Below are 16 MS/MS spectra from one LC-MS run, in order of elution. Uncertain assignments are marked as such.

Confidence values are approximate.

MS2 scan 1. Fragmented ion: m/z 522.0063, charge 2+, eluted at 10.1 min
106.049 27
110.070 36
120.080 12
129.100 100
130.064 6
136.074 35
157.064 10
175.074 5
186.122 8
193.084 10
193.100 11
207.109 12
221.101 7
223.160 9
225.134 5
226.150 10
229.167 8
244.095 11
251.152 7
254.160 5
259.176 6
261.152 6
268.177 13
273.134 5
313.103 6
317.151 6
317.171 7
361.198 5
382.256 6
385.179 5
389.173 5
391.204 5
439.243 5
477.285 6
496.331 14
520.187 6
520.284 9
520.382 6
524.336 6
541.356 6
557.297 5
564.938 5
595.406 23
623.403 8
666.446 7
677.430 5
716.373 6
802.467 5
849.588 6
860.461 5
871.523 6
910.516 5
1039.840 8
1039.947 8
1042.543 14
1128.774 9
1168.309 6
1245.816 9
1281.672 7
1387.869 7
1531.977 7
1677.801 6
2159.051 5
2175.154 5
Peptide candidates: no peptide assigned

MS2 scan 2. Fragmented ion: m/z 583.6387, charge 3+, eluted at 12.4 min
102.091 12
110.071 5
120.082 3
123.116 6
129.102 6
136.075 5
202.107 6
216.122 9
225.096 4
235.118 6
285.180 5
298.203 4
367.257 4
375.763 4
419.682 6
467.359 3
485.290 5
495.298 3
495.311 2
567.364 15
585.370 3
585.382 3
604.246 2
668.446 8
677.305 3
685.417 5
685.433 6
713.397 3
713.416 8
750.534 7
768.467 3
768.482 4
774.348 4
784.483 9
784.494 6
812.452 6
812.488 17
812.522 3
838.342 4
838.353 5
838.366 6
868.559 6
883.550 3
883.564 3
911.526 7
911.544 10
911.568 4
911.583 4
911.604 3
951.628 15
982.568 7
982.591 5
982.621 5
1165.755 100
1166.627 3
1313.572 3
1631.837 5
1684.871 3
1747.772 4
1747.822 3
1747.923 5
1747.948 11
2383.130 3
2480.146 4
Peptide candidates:
  AGPIRAFVVPHSHM[Oxidation]DV (90%)
PTMs: oxidation on M14; Monoisotopic mass: 1747.8828 Da; Backbone bonds with an ion: 6 of 15; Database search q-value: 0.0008; Residues whose order the peaks leave open: A1-R5, A6-F7, P10-H11, S12-D15
Peak annotations:
- y5, 604.246
- y7, 838.353
- y7 2+, 419.682
- b5, 495.298
- b7, 713.416
- b8, 812.488
- b9, 911.544
- b15, 1631.837
- y6-CH4SO, 677.305
- y7-CH4SO, 774.348
- a7, 685.417
- a8, 784.494
- a9, 883.564
- Imm-H, 110.071
- Imm-F, 120.082

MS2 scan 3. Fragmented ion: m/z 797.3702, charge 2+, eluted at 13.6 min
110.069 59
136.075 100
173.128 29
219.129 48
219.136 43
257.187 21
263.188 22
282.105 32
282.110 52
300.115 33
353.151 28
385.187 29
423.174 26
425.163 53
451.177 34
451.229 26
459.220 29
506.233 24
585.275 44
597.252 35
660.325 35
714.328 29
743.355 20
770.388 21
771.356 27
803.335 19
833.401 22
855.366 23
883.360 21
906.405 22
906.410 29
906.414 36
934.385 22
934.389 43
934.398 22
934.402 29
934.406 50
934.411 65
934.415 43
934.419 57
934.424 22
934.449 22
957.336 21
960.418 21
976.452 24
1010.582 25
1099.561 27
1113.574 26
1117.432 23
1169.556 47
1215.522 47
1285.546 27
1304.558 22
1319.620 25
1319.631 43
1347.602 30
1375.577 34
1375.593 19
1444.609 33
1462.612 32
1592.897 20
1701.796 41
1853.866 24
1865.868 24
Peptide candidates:
  YQGHVEGYPDSAASL (99%)
PTMs: none; Monoisotopic mass: 1592.7107 Da; Backbone bonds with an ion: 7 of 14; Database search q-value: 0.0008; Residues whose order the peaks leave open: Y1-V5, P9-A12
Peak annotations:
- y2, 219.136
- y7, 660.325
- b5, 585.275
- b6, 714.328
- b7, 771.356
- b8, 934.406
- b12, 1304.558
- b13, 1375.593
- b14, 1462.612
- b11-H2O, 1215.522
- b14-H2O, 1444.609
- a7, 743.355
- a8, 906.414
- a13, 1347.602
- PDS-H2O internal, 282.110
- PDS internal, 300.115
- Imm-H, 110.069
- Imm-Y, 136.075

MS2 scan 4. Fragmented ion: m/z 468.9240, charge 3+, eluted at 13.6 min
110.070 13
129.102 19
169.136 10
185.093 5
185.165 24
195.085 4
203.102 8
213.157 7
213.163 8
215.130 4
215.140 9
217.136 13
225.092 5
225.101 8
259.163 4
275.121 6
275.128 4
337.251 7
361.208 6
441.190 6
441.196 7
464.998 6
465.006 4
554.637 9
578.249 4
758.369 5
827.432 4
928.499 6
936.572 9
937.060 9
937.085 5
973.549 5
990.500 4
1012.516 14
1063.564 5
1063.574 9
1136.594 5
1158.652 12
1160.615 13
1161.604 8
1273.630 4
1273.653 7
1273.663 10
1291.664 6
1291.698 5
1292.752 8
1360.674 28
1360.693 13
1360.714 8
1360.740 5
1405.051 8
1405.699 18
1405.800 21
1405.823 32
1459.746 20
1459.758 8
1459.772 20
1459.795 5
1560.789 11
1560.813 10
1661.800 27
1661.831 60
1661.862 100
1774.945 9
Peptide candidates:
  LMKLELVHHGPM (90%)
PTMs: none; Monoisotopic mass: 1403.7417 Da; Backbone bonds with an ion: 5 of 11; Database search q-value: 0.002; Residues whose order the peaks leave open: K3-V7, H9-G10, P11-M12
Peak annotations:
- y4, 441.190
- y5, 578.249
- y10, 1160.615
- y11, 1291.664
- b10, 1158.652
- y11-H2O, 1273.653
- a2, 217.136
- Imm-H, 110.070
- y10 isotope, 1161.604
Likely co-fragmented peptide: VITTVSHYLDREVVDK, 4+, precursor 469.26. Ions: b2 213.157, y3 361.208, y9 1136.594, y11 1360.674, y12 1459.746, y13 1560.789, y14 1661.831, y15 1774.945

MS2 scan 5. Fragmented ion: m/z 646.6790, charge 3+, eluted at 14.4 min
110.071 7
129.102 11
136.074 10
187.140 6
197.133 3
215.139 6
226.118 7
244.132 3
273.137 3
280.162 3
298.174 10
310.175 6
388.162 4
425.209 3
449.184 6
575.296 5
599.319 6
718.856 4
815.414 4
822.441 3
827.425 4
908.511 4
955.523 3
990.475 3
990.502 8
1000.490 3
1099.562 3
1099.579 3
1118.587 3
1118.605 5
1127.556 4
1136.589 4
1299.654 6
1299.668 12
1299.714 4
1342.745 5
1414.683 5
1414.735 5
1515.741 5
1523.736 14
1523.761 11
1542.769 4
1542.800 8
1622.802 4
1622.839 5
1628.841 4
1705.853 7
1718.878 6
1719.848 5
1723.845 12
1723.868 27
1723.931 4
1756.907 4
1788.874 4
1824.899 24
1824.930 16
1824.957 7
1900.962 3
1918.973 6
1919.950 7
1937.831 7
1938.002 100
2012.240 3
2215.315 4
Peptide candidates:
  ITTVSHYLDREVVDKY (99%)
PTMs: none; Monoisotopic mass: 1936.9894 Da; Backbone bonds with an ion: 12 of 15; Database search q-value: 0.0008; Residues whose order the peaks leave open: L8-D9, R10-V12
Peak annotations:
- y2, 310.175
- y3, 425.209
- y7, 908.511
- y9, 1136.589
- y10, 1299.654
- y11 2+, 718.856
- y12, 1523.761
- y13, 1622.802
- y14, 1723.868
- y14 3+, 575.296
- y15, 1824.899
- b2, 215.139
- b12, 1414.735
- b14, 1628.841
- b15, 1756.907
- y9-H2O, 1118.587
- y14-H2O, 1705.853
- b2-H2O, 197.133
- b3-H2O, 298.174
- a2, 187.140
- parent, 1938.002
- SHY internal, 388.162
- Imm-H, 110.071
- Imm-Y, 136.074

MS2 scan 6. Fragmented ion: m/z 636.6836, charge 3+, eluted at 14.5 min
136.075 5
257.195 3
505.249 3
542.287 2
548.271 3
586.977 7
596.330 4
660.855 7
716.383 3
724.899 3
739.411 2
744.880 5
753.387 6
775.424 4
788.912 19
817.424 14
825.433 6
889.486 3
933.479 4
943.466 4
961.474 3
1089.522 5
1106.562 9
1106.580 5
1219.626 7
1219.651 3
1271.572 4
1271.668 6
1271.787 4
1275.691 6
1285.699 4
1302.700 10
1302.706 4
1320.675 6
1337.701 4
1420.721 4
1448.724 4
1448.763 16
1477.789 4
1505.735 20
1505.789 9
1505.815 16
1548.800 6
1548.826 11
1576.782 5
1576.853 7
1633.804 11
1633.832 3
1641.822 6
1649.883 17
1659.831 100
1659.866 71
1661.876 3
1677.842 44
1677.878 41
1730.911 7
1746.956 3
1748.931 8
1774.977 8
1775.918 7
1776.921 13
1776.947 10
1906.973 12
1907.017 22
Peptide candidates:
  EARARHAWQLTQGATVL (99%)
PTMs: none; Monoisotopic mass: 1907.0126 Da; Backbone bonds with an ion: 8 of 16; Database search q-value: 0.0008; Residues whose order the peaks leave open: E1-Q9
Peak annotations:
- b9, 1106.562
- b10, 1219.651
- b11, 1320.675
- b11 2+, 660.855
- b12, 1448.763
- b12 2+, 724.899
- b13, 1505.789
- b13 2+, 753.387
- b14, 1576.782
- b14 2+, 788.912
- b15, 1677.842
- b16, 1776.921
- b7-NH3, 775.424
- b8-NH3, 961.474
- b9-NH3, 1089.522
- b11-H2O, 1302.700
- b12-NH3 2+, 716.383
- b13-NH3 2+, 744.880
- b15-H2O, 1659.831
- a13, 1477.789
- a14, 1548.826
- a15, 1649.883
- a16, 1748.931

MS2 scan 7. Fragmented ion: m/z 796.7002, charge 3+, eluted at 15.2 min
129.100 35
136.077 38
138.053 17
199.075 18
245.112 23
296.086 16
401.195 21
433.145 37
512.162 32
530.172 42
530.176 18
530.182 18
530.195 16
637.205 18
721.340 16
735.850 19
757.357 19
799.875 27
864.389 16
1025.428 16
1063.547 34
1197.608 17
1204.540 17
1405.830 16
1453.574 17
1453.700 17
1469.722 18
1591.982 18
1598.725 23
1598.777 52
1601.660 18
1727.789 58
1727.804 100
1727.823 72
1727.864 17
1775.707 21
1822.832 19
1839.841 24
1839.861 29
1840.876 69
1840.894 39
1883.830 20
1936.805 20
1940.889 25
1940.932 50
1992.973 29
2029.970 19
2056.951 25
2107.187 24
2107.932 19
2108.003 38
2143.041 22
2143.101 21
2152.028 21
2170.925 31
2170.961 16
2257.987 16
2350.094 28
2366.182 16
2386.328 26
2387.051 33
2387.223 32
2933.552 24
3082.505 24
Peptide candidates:
  ESDDTLEENRGYM[Oxidation]EIEQSVK (90%)
PTMs: oxidation on M13; Monoisotopic mass: 2387.0435 Da; Backbone bonds with an ion: 5 of 19; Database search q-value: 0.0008; Residues whose order the peaks leave open: E1-D3, D4-T5, N9-K20
Peak annotations:
- y12, 1469.722
- y13, 1598.725
- y13 2+, 799.875
- y14, 1727.789
- y14 2+, 864.389
- y15, 1840.876
- y17, 2056.951
- y1-H2O, 129.100
- y17-CH4SO, 1992.973
- y18-CH4SO, 2108.003
- b2-H2O, 199.075
- b5-H2O, 530.172
- Imm-Y, 136.077

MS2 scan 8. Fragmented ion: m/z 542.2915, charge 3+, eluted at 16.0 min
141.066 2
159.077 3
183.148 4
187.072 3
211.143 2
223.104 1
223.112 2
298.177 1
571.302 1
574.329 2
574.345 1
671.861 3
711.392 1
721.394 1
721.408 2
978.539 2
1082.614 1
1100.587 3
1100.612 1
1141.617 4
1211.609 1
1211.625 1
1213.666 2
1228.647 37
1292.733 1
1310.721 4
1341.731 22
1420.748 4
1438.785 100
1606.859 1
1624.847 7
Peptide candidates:
  GEPLSYTRFSLARQ (99%)
PTMs: none; Monoisotopic mass: 1623.8369 Da; Backbone bonds with an ion: 7 of 13; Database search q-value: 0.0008; Residues whose order the peaks leave open: G1-E2, T7-R8, S10-Q14
Peak annotations:
- y5, 574.329
- y6, 721.394
- y8, 978.539
- y9, 1141.617
- y9 2+, 571.302
- y10, 1228.647
- y11, 1341.731
- y12, 1438.785
- b2, 187.072
- y10-NH3, 1211.609
- y12-NH3 2+, 711.392
- a2, 159.077
- parent, 1624.847
- PL-CO internal, 183.148
- PL internal, 211.143
- PLS internal, 298.177

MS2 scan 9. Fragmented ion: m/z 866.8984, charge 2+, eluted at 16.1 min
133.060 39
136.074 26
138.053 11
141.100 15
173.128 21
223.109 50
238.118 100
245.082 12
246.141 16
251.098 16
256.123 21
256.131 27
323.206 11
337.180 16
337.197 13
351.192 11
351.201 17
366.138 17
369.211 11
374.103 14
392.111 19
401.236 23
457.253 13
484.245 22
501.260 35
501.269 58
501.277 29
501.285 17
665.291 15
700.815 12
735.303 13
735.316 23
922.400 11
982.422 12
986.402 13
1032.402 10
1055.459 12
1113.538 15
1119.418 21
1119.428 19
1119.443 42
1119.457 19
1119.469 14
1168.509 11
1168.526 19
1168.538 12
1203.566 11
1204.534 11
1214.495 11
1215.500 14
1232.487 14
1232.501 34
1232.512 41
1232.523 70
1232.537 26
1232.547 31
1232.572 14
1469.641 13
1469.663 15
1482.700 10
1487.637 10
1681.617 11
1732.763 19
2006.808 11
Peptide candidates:
  SYDEM[Oxidation]AKYDLPASIN (99%)
PTMs: oxidation on M5; Monoisotopic mass: 1731.7662 Da; Backbone bonds with an ion: 8 of 14; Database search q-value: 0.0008; Residues whose order the peaks leave open: S1-Y2, E4-D9
Peak annotations:
- y1, 133.060
- y2, 246.141
- y5, 501.269
- y13, 1482.700
- b2, 251.098
- b3, 366.138
- b9, 1119.428
- b10, 1232.512
- b11 2+, 665.291
- b12 2+, 700.815
- b13, 1487.637
- y5-NH3, 484.245
- b8-H2O, 986.402
- b10-CH4SO, 1168.509
- b10-H2O, 1214.495
- b10-NH3, 1215.500
- b13-H2O, 1469.641
- b13-H2O 2+, 735.316
- a2, 223.109
- a10, 1204.534
- parent, 1732.763
- PAS-H2O internal, 238.118
- PAS internal, 256.131
- LPAS internal, 369.211
- DEM[Oxidation]-H2O internal, 374.103
- DEM[Oxidation] internal, 392.111
- Imm-Y, 136.074

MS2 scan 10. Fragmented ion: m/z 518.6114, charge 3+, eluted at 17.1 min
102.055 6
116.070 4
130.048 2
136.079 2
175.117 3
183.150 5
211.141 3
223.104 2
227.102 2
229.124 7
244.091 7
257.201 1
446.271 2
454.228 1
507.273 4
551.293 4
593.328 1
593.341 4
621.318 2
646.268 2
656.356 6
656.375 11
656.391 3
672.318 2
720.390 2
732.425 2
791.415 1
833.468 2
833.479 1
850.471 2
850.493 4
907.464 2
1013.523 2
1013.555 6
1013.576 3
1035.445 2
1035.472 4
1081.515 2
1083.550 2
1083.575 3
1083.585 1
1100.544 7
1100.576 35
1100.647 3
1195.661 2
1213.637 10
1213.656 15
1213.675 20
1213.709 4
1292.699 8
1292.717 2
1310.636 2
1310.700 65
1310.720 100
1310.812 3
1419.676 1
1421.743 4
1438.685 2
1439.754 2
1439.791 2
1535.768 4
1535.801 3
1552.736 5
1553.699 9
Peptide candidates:
  GGEPLSYTRFSLAR (99%)
PTMs: none; Monoisotopic mass: 1552.7998 Da; Backbone bonds with an ion: 9 of 13; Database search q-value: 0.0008; Residues whose order the peaks leave open: T8-R9, S11-A13
Peak annotations:
- y1, 175.117
- y4, 446.271
- y5, 593.341
- y7, 850.493
- y8, 1013.555
- y8 2+, 507.273
- y9, 1100.576
- y10, 1213.675
- y11, 1310.720
- y12, 1439.754
- y12 2+, 720.390
- b3, 244.091
- b5, 454.228
- y2-NH3, 229.124
- y6-NH3, 732.425
- y7-NH3, 833.468
- y9-NH3, 1083.550
- y10-H2O, 1195.661
- y11-H2O, 1292.717
- y12-H2O, 1421.743
- PL-CO internal, 183.150
- PL internal, 211.141
- EP internal, 227.102
- Imm-E, 102.055

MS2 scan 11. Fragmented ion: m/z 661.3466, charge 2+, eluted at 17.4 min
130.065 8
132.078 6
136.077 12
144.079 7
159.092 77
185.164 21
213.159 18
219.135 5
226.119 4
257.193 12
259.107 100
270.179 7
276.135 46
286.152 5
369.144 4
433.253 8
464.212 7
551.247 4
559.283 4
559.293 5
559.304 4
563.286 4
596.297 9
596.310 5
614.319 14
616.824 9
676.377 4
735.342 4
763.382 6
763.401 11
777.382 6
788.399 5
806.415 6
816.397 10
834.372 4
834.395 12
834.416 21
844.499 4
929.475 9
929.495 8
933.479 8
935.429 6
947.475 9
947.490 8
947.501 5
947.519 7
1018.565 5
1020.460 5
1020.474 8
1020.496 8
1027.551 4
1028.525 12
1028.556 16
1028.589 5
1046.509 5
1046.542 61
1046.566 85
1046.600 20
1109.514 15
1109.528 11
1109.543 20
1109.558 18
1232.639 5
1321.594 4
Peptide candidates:
  IVGYKDSPSVWA (99%)
PTMs: none; Monoisotopic mass: 1320.6714 Da; Backbone bonds with an ion: 8 of 11; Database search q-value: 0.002; Residues whose order the peaks leave open: I1-V2, K5-D6, P8-S9
Peak annotations:
- y2, 276.135
- y5, 559.283
- y10, 1109.528
- b2, 213.159
- b3, 270.179
- b4, 433.253
- b6, 676.377
- b7, 763.401
- b9, 947.490
- b10, 1046.542
- b11, 1232.639
- b11 2+, 616.824
- y11-NH3 2+, 596.297
- b9-H2O, 929.475
- b10-H2O, 1028.556
- a2, 185.164
- a10, 1018.565
- GYKD internal, 464.212
- Imm-Y, 136.077
- Imm-W, 159.092

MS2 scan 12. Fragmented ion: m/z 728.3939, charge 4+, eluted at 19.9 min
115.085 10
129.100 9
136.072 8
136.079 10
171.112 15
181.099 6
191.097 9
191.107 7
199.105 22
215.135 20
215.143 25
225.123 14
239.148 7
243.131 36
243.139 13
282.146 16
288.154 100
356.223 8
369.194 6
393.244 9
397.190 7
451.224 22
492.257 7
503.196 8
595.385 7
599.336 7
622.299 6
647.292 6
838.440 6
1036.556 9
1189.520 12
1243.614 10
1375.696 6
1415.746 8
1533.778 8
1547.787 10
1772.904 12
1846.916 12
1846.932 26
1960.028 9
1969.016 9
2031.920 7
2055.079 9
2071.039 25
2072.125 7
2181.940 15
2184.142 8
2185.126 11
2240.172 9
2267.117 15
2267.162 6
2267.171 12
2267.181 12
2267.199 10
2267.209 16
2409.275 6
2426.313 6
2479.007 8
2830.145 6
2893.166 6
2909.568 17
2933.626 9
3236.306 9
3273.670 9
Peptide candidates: unidentified

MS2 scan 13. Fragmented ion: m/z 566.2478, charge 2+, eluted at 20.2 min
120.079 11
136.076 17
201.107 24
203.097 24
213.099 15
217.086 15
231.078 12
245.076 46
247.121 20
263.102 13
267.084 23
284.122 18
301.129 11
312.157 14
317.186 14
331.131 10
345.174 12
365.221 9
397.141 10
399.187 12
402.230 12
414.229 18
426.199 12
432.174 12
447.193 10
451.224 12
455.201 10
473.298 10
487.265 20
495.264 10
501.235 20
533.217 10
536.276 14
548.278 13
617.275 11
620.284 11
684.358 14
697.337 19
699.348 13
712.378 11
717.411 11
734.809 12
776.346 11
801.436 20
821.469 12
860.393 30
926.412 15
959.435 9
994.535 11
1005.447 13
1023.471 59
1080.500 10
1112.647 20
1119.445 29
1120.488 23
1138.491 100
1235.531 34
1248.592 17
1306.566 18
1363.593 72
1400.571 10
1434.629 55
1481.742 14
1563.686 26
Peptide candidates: not identified

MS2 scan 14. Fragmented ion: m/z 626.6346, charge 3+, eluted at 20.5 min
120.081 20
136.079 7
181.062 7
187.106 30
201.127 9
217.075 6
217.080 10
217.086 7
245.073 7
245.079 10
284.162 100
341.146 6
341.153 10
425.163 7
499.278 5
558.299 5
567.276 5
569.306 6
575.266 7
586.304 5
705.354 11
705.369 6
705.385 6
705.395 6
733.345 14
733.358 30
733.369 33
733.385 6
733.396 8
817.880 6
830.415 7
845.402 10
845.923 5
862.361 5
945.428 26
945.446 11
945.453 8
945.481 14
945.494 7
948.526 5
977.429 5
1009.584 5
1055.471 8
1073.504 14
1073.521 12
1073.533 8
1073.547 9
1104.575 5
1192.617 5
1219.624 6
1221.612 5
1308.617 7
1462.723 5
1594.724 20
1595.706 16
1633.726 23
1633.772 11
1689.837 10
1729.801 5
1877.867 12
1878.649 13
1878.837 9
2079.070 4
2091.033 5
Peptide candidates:
  DLNRSFPDQFSTGEPPA (99%)
PTMs: none; Monoisotopic mass: 1876.8592 Da; Backbone bonds with an ion: 9 of 16; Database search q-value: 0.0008; Residues whose order the peaks leave open: D1-R4, F10-G13, P16-A17
Peak annotations:
- y2, 187.106
- y3, 284.162
- b4, 499.278
- b5, 586.304
- b6, 733.358
- b7, 830.415
- b8, 945.446
- b9, 1073.504
- b13 2+, 733.345
- b14, 1594.724
- b9-H2O, 1055.471
- a2, 201.127
- a5, 558.299
- a6, 705.369
- parent, 1877.867
- PDQ internal, 341.146
- Imm-F, 120.081
- b14 isotope, 1595.706

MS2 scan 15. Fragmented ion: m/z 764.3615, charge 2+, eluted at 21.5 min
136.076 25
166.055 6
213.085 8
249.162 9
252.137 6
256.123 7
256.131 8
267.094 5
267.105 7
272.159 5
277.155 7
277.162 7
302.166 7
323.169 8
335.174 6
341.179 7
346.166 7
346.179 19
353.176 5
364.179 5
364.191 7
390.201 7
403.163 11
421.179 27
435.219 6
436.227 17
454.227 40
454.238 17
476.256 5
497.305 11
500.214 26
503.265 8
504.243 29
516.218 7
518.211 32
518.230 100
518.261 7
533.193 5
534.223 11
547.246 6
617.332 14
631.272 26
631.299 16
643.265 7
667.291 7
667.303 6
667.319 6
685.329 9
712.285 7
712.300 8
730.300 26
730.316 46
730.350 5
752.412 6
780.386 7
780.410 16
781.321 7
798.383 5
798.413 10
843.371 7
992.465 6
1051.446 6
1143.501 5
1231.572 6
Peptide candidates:
  LYSITGYPDPPGTM[Oxidation] (99%)
PTMs: oxidation on M14; Monoisotopic mass: 1526.6963 Da; Backbone bonds with an ion: 8 of 13; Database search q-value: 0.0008; Residues whose order the peaks leave open: L1-Y2, T5-Y7, P8-D9, P11-G12
Peak annotations:
- y1, 166.055
- y2, 267.105
- y4, 421.179
- y5, 518.230
- y7, 730.300
- y10, 1051.446
- b2, 277.155
- b3, 364.191
- b7, 798.413
- y4-H2O, 403.163
- y5-CH4SO, 454.238
- y5-H2O, 500.214
- y7-H2O, 712.300
- b3-H2O, 346.179
- b6-H2O, 617.332
- b7-H2O, 780.386
- b9-H2O, 992.465
- a2, 249.162
- PPG internal, 252.137
- PGT internal, 256.131
- ITG internal, 272.159
- Imm-Y, 136.076

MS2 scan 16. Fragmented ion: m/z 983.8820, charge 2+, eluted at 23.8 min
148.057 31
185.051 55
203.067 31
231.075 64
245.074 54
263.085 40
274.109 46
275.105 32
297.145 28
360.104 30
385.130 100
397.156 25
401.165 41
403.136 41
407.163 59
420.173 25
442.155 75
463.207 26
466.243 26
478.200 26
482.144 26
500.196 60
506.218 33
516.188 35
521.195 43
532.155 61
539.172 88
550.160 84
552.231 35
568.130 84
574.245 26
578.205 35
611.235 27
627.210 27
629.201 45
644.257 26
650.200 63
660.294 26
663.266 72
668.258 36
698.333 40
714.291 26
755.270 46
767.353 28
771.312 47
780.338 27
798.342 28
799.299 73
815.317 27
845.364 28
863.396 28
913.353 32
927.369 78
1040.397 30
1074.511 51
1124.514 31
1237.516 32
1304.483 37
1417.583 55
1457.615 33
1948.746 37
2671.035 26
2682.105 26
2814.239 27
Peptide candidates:
  GPGDDDEIQFDDIGDDDE (90%)
PTMs: none; Monoisotopic mass: 1965.7236 Da; Backbone bonds with an ion: 7 of 17; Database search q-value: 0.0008; Residues whose order the peaks leave open: G1-D5, D6-I8, F10-D12, G14-D16
Peak annotations:
- y1, 148.057
- y2, 263.085
- y5, 550.160
- y6, 663.266
- y9, 1040.397
- b5, 442.155
- b8, 799.299
- b9, 927.369
- b12, 1304.483
- b13, 1417.583
- y2-H2O, 245.074
- y3-H2O, 360.104
- y5-H2O, 532.155
- b6-H2O, 539.172
- b14-NH3, 1457.615
- a8, 771.312
- PGDD internal, 385.130
- DDIG internal, 401.165
- PGDDDE internal, 629.201

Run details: Source species: Homo sapiens. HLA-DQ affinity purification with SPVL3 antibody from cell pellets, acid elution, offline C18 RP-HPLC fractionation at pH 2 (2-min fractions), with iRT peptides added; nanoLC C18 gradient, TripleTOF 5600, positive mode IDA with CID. Experimental condition: run type: fraction series; strain: IHW09061; material: HLA-homozygous B lymphoblastoid cells; medium: RPMI with 15% fetal bovine serum and sodium pyruvate; extract: HLA-DQ-bound peptides (SPVL3 antibody affinity eluate); fraction: RP-HPLC fraction 21. No digest: the peptides were measured without adding a protease. Source instrument: TripleTOF 5600.